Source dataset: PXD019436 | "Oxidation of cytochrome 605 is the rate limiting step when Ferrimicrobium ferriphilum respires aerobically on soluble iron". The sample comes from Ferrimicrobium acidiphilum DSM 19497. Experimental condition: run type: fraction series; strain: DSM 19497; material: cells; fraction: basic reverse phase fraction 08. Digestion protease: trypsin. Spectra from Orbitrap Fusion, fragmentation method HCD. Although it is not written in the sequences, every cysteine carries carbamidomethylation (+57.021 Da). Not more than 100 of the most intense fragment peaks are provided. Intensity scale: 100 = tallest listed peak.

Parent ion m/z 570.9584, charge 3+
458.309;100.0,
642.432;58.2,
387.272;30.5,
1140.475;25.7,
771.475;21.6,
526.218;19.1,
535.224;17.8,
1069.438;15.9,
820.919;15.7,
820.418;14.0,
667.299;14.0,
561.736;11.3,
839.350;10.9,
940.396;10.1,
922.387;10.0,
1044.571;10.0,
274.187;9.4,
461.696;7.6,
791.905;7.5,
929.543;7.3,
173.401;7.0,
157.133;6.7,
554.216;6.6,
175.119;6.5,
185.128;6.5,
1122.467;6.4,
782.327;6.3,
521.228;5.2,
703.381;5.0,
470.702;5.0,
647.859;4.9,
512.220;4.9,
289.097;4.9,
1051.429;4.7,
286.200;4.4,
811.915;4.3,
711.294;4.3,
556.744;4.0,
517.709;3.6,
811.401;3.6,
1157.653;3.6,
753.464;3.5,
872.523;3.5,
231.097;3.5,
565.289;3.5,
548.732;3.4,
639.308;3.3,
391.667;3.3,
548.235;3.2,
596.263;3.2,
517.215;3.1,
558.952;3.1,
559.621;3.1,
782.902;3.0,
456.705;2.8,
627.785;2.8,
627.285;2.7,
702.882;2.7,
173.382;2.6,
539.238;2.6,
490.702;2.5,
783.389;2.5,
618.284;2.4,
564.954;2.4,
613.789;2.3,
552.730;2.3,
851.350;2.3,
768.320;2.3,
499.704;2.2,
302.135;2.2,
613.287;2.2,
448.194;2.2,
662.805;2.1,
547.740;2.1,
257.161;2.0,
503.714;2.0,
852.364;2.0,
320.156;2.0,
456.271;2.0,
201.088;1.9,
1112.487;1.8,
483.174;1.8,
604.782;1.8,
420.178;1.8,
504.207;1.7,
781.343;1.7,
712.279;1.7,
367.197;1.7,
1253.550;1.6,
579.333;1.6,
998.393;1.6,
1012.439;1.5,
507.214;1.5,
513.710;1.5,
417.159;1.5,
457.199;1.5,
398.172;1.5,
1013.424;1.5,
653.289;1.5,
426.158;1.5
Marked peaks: 458.31 y4; 642.43 y6; 387.27 y3; 1140.48 b11; 771.48 y7; 526.22 b10-H2O++; 535.22 b10++; 1069.44 b10; 820.92 y15++ 13C; 820.42 y15++; 667.30 b6; 561.74 b11-H2O++; 839.35 b8; 940.40 b9; 922.39 b9-H2O; 1044.57 y10; 274.19 y2; 461.70 b9-H2O++; 791.91 y14++; 929.54 y9; 157.13 int(AL-CO); 554.22 b5; 175.12 y1; 185.13 int(AL); 1122.47 b11-H2O; 782.33 b7; 703.38 y13-NH3++; 470.70 b9++; 647.86 y12++; 289.10 b3; 1051.43 b10-H2O; 286.20 y5++; 1157.65 y11; 872.52 y8; 231.10 int(TQ[+0.9840]); 565.29 parent-NH3+++; 639.31 a6; 391.67 b7++; 782.90 y14-H2O++; 627.79 b12++ 13C; 627.29 b12++; 702.88 y13-H2O++; 539.24 int(CQHL); 783.39 y14-NH3++; 618.28 b12-H2O++; 564.95 parent-H2O+++; 302.14 int(TQ[+0.9840]A); 662.81 b13++; 257.16 y2-NH3; 456.27 y9-H2O++; 201.09 int(Q[+0.9840]A); 1112.49 a11; 420.18 b8++; 1253.55 b12; 579.33 y11++; 417.16 b4; 426.16 int(CQH)
Plausible peptides:
  AGCQHLN[+0.9840]GTQ[+0.9840]ALALVR, 99%
Formula: C71H119N23O24S; Calculated mass: 1709.8519 Da; Precursor mass error: +0.9 ppm; Explained intensity: 83%; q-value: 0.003; From protein: Putative transcriptional regulator YvhJ (yvhJ, A0A0D8FXJ1); Protein positions: 218-233; Protein's organism: Ferrimicrobium acidiphilum; Residues whose order the peaks leave open: none